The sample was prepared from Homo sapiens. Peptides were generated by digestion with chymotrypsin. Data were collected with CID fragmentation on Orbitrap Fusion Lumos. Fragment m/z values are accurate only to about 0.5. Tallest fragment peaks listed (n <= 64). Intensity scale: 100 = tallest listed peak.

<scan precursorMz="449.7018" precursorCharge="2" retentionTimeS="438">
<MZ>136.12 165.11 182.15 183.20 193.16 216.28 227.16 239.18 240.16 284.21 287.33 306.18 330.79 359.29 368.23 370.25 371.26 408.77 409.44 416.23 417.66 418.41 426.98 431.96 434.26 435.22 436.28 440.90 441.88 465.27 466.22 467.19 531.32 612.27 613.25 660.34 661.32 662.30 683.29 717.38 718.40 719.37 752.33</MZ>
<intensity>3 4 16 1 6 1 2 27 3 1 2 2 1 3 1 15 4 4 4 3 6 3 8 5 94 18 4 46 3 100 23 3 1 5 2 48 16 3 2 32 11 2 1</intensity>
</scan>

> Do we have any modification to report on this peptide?
Yes, oxidation on M4.

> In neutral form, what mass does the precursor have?
The neutral mass is 897.389 Da, from (m/z − 1.00728) × 2.

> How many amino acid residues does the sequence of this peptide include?
Number of residues: 8.

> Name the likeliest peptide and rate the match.
KSAM(+15.99)PEGY
Est. probability: 0.99

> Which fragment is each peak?
y1 = 182.15 | y2 = 239.18 | y3 = 368.23 | y4 = 465.27 | y5 = 612.27 | y6 = 683.29 | b3 = 287.33 | b4 = 434.26 | b5 = 531.32 | b6 = 660.34 | b7 = 717.38 | y1-NH3 = 165.11 | y7-H2O = 752.33 | b4-H2O = 416.23 | prec-H2O 2+ = 440.90 | immonium Y = 136.12 | b4 13C = 435.22 | y4 13C = 466.22 | y5 13C = 613.25 | b6 13C = 661.32 | b7 13C = 718.40